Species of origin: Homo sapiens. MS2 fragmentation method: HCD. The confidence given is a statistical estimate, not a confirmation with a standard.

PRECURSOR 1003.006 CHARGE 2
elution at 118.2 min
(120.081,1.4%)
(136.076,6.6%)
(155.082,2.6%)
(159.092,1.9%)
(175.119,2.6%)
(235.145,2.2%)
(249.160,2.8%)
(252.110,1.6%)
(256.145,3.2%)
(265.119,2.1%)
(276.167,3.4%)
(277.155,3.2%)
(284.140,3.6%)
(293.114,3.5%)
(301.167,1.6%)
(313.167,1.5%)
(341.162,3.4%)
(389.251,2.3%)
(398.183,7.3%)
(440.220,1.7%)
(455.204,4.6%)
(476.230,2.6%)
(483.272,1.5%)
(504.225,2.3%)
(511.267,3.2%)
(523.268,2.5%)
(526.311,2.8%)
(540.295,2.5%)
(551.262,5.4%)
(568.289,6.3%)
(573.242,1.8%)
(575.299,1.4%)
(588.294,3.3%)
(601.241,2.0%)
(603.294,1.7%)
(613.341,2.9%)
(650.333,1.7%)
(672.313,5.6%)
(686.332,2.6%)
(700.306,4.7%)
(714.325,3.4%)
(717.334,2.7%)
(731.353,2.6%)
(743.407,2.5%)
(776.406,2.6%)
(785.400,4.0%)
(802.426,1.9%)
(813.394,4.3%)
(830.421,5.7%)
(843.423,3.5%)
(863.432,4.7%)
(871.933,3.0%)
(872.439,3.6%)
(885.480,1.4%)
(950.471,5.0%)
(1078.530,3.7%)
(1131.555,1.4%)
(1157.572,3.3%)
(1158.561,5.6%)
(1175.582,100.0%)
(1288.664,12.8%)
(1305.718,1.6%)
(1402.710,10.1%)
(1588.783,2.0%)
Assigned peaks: 175.12 y1; 276.17 y2; 389.25 y3; 526.31 y4; 613.34 y5; 776.41 y6; 863.43 y7; 950.47 y8; 1078.53 y9; 1175.58 y10; 588.29 y10^2; 1288.66 y11; 1402.71 y12; 1588.78 y13; 843.42 y14^2; 871.93 y15^2; 603.29 b5; 717.33 b6; 830.42 b7; 1157.57 y10-H2O; 1158.56 y10-NH3; 700.31 b6-NH3; 813.39 b7-NH3; 235.15 a2; 575.30 a5; 802.43 a7; 155.08 internal GP; 256.15 internal PW-CO; 284.14 internal PW; 341.16 internal GPW; 398.18 internal PWN; 455.20 internal GPWN; 504.23 internal YGPW; 511.27 internal PWNL; 136.08 Imm-Y; 159.09 Imm-W; 872.44 y15^2 iso1
Leading candidate: VYGPWNLPQSSYSHLTR - very strong
Elemental formula: C92H133N25O26
Monoisotopic mass: 2003.9854 Da
Intensity explained: 77%
Protein's organism: Homo sapiens